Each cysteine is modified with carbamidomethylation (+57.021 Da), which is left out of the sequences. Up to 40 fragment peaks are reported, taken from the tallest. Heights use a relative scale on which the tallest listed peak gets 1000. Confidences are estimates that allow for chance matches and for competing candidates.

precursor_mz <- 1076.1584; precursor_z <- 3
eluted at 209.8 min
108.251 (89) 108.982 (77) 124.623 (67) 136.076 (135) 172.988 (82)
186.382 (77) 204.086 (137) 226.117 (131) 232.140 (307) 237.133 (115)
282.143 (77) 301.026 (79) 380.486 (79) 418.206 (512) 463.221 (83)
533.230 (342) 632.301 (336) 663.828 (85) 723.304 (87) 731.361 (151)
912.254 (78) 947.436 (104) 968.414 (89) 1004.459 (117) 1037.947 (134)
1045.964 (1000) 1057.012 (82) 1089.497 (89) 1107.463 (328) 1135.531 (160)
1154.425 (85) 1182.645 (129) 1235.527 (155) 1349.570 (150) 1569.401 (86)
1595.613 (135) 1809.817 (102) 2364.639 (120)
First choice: YALDEMPTTLPQGTINMNQCTDVVDGEGR isolated at M+1 [fairly high]
Formula: C133H213N37O50S3
Bond coverage: 12 of 28
Source protein: Myosin phosphatase Rho-interacting protein (MPRIP, Q6WCQ1)
Species: Homo sapiens
Measured neutral mass: 3225.453 Da (M+1 peak)
Residues whose order the peaks leave open: Y1-D4, E5-M6, P7-L10, P11-M17, T21-D22, G26-E27, G28-R29
Matched peaks: 136.08 = Imm-Y, 226.12 = internal PQ, 232.14 = y2, 418.21 = y4, 463.22 = b4, 533.23 = y5, 632.30 = y6, 723.30 = b6, 731.36 = y7, 947.44 = y9, 1004.46 = b9-H2O, 1045.96 = y19 2+, 1107.46 = y10, 1135.53 = b10, 1235.53 = y11, 1349.57 = y12

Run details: The sample comes from Homo sapiens. Recorded for this sample: fraction: 06. The protease used was trypsin. The experiment used HCD for fragmentation.